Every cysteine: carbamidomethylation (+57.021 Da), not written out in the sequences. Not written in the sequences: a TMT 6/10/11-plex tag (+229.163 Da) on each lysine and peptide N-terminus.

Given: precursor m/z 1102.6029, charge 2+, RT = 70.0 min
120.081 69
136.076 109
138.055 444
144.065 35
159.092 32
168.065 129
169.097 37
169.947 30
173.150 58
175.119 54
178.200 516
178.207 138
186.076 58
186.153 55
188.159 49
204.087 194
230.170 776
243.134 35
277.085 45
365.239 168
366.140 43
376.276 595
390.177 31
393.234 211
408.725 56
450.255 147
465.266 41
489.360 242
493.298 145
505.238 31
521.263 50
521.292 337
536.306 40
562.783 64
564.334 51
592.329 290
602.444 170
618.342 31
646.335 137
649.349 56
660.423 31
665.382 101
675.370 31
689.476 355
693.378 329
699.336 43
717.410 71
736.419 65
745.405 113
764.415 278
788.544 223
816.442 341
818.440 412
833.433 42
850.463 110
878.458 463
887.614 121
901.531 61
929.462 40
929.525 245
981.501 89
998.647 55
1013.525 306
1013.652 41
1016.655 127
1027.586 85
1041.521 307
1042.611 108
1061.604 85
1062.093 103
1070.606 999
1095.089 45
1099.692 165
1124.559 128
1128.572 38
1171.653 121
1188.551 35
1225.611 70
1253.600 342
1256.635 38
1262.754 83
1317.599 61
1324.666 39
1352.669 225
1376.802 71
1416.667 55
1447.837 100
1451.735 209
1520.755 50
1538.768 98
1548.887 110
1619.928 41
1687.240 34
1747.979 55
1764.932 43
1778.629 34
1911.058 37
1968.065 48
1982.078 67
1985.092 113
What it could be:
1. YGAATANYM[Oxidation]EVVSLLK, probability 99%
Modifications: oxidation on M9
Chemical formula: C94[13C]8H164N20[15N]2O29S
Monoisotopic mass: 2203.1964 Da
Error: -2.4 ppm
Share of listed intensity explained: 63%
Measured neutral mass: 2203.191 Da
What each peak is: {"immonium Y": 136.08, "cleaved tag": 230.17, "a1": 365.24, "y1": 376.28, "b1": 393.23, "b2": 450.26, "y2": 489.36, "a3": 493.30, "b3": 521.29, "a4": 564.33, "b4": 592.33, "y3": 602.44, "a5": 665.38, "b5-H2O": 675.37, "y4": 689.48, "b5": 693.38, "a6": 736.42, "b6": 764.42, "y5": 788.54, "a7": 850.46, "b7": 878.46, "y6": 887.61, "y7-H2O": 998.65, "a8": 1013.53, "y7": 1016.66, "b8": 1041.52, "precursor-CH4SO++": 1070.61, "y8-CH4SO": 1099.69, "b9-CH4SO": 1124.56, "b9": 1188.55, "b10-CH4SO": 1253.60, "y9-CH4SO": 1262.75, "b10": 1317.60, "b11-CH4SO": 1352.67, "y10-CH4SO": 1376.80, "b11": 1416.67, "y11-CH4SO": 1447.84, "b12-CH4SO": 1451.74, "b13-CH4SO": 1538.77, "y12-CH4SO": 1548.89, "y13-CH4SO": 1619.93, "y15-CH4SO": 1747.98, "b15-CH4SO": 1764.93}

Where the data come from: The sample was sourced from Mus musculus. Conditions of this sample: run type: fraction series; material: liver; genotype: Hlcs floxed; time: 24 h fasted; tmt mix: eGFP-injected control and iCre-injected Hlcs liver knockout; fraction: 10. Digestion of the proteins employed trypsin. Tandem mass spectra were obtained on Orbitrap Fusion Lumos by means of HCD fragmentation.